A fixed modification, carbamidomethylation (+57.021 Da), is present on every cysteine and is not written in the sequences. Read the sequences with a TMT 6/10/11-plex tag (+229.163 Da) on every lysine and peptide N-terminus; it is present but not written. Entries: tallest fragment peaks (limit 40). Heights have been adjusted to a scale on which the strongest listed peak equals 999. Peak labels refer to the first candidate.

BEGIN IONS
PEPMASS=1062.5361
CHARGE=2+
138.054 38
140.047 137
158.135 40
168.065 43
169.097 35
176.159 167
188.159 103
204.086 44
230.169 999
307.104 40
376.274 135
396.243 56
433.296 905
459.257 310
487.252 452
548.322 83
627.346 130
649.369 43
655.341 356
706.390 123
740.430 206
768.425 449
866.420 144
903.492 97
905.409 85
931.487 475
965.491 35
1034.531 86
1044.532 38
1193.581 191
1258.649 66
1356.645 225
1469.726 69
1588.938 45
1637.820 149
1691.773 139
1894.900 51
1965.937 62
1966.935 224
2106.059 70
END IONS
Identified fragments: y1 +K = 376.274; y2 +G = 433.296; y3 +D = 548.322; y4 +T = 649.369; y5 +G = 706.390; y6 +C = 866.420; y7 +V = 965.491; y9 +MP = 1193.581; y10 +Y = 1356.645; y11 +I = 1469.726; y13 +PA = 1637.820; b2 +PC = 487.252; b4 +PA = 655.341; b5 +I = 768.425; b6 +Y = 931.487; b9 +MPV = 1258.649; b13 = 1691.773; a2 = 459.257; a4 = 627.346; a5 = 740.430; a6 = 903.492; internal-PA = 169.097; intact tag = 230.169
Interpretation: PCPAIYMPVCGTDGK (secure)
Modified residues: only the fixed ones
Molecular formula: C87[13C]8H152N20[15N]2O26S3
Precursor error: -2.0 ppm

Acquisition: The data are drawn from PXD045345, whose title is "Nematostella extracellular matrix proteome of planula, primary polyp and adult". Sample organism: Nematostella vectensis. The sample: material: decellularized mesoglea (extracellular matrix). Proteins were digested with trypsin. Analysis was carried out on Q Exactive.